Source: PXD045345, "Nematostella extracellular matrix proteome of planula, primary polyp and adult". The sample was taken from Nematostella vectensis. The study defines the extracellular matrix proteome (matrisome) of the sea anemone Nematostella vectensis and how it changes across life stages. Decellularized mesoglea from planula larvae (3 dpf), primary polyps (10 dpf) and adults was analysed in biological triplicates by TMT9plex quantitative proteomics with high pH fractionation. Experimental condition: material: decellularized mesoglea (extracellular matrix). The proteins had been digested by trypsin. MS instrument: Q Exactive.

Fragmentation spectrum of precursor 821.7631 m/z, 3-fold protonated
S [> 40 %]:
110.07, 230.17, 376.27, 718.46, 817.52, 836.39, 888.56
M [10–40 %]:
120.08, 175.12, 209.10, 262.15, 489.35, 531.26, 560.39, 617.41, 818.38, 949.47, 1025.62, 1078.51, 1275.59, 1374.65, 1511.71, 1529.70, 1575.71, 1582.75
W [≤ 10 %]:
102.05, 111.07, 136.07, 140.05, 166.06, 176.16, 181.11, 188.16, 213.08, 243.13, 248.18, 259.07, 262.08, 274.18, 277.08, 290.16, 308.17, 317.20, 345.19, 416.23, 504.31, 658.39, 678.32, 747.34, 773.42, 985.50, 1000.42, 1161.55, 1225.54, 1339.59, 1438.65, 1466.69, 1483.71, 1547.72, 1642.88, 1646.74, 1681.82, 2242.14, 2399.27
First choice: [+229.1629]-DADFSALEM[+15.9949]NVHAVTGALK[+229.1629]
Probability: 99%
Calculated mass: 2462.2881 Da | Intensity explained: 85% | Bonds covered: 17 of 18 | From protein: Rho GTPase-activating protein 5 (NEMVEDRAFT_v1g240750, A7RUA5) | Protein's organism: Nematostella vectensis | Measured neutral mass: 2462.267 Da
Annotated peaks: y1 376.27 | y2 489.35 | y3 560.39 | y4 617.41 | y5 718.46 | y6 817.52 | y7 888.56 | y8 1025.62 | b1 345.19 | b2 416.23 | b3 531.26 | b4 678.32 | b6 836.39 | b7 949.47 | b8 1078.51 | b9 1225.54 | b10 1339.59 | b11 1438.65 | b12 1575.71 | b13 1646.74 | y8-H2O++ 504.31 | b5-H2O 747.34 | b6-H2O 818.38 | b9-CH4SO 1161.55 | b10-CH4SO 1275.59 | b11-CH4SO 1374.65 | b12-CH4SO 1511.71 | b13-CH4SO 1582.75 | b14-CH4SO 1681.82 | a1 317.20 | a12 1547.72 | int. HA-CO 181.11 | int. HA 209.10 | int. LE 243.13 | int. EM[+15.9949]-H2O 259.07 | int. M[+15.9949]N 262.08 | int. EM[+15.9949] 277.08 | int. VHA 308.17 | immonium E 102.05 | immonium H 110.07 | immonium F 120.08 | whole tag 230.17 | immonium H 13C 111.07